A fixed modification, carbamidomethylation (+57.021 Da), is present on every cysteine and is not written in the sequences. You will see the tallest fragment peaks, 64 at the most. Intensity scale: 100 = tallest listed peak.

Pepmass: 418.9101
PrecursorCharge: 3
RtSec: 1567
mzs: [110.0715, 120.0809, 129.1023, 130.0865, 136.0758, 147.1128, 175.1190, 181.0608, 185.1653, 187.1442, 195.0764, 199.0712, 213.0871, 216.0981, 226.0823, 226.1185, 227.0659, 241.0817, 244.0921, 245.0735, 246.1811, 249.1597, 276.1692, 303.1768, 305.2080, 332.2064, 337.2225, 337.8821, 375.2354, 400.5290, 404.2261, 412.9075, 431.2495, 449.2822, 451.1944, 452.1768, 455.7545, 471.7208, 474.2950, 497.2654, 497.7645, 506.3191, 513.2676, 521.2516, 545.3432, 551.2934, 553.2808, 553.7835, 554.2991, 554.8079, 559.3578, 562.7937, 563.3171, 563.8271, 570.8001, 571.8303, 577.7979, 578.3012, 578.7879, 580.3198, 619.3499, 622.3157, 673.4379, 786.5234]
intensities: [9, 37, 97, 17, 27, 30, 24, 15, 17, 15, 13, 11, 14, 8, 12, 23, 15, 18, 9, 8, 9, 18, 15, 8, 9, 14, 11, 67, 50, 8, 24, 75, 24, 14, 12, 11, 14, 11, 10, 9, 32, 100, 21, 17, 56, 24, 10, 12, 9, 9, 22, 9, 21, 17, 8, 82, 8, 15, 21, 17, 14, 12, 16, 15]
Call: QDPQLKGIVTR
Certainty: 99%
Modifications: none | Elemental formula: C54H95N17O17 | Precursor mass error: -0.6 ppm | Bond coverage: 8 of 10 | Neutral mass: 1253.708 Da | Stretches of unproven order: P3-Q4, G7-I8
Fragment ions:
y1	175.1190
a2	216.0981
b2-H2O	226.0823
b2-NH3	227.0659
b2	244.0921
y2	276.1692
y6²⁺	337.2225
y9³⁺	337.8821
y3	375.2354
precursor-H2O³⁺	412.9075
y8-NH3²⁺	449.2822
b4-H2O	451.1944
b4-NH3	452.1768
y9²⁺	506.3191
y5	545.3432
y10²⁺	563.8271
y6	673.4379
y7	786.5234

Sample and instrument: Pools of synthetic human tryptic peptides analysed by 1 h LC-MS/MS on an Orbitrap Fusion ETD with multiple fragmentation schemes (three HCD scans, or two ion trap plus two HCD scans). Sample conditions: run type: standard. MS2 fragmentation method: HCD. Origin: chemical peptide synthesis.